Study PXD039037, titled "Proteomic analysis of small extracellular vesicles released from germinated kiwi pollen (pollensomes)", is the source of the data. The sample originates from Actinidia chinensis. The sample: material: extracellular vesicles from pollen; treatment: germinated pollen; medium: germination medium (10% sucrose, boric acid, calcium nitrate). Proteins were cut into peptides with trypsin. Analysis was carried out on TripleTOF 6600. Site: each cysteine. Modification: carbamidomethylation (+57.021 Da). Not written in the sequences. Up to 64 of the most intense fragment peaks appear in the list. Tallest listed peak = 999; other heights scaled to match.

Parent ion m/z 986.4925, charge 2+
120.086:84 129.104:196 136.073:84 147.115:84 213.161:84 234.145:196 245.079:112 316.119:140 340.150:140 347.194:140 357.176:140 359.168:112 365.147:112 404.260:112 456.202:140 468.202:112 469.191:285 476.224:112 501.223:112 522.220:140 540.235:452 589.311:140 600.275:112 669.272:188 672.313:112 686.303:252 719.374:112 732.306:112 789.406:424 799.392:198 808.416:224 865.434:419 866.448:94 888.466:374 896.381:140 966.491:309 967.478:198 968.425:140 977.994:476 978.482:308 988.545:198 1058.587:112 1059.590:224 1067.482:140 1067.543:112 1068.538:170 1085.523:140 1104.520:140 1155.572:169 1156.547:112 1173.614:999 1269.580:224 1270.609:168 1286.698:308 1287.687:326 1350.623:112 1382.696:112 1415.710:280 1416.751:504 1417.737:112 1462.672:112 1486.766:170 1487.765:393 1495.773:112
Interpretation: QLDEAEIDAVVAEIEAEK, 0.99
Mods: none | Chemical formula: C84H138N20O34 | Precursor error: +1.0 ppm | Intensity explained: 49% | Source protein: Proteasome subunit alpha type (CEY00_Acc01080, A0A2R6S2S7) | Position in protein: 218-235 | Observed mass: 1970.970 Da
What each peak is: 129.104 (y1-H2O), 147.115 (y1), 245.079 (int(DE)), 340.150 (b3-NH3), 347.194 (y3), 357.176 (b3), 468.202 (b4-H2O), 469.191 (b4-NH3), 540.235 (b5-NH3), 589.311 (y5), 669.272 (b6-NH3), 686.303 (b6), 789.406 (y7), 799.392 (b7), 808.416 (y15++), 888.466 (y8), 968.425 (b9-NH3), 977.994 (precursor-NH3++), 1058.587 (y10), 1067.482 (b10-NH3), 1155.572 (y11-H2O), 1173.614 (y11), 1286.698 (y12), 1415.710 (y13), 1486.766 (y14)
Further peaks fit a co-eluting peptide: NMITGTSQADCAVLIIDSTTGGFEAGISK [z=3] - 234.145 (y2), 966.491 (y10), 1067.543 (y11), 1382.696 (y14), 1462.672 (b14), 1495.773 (y15)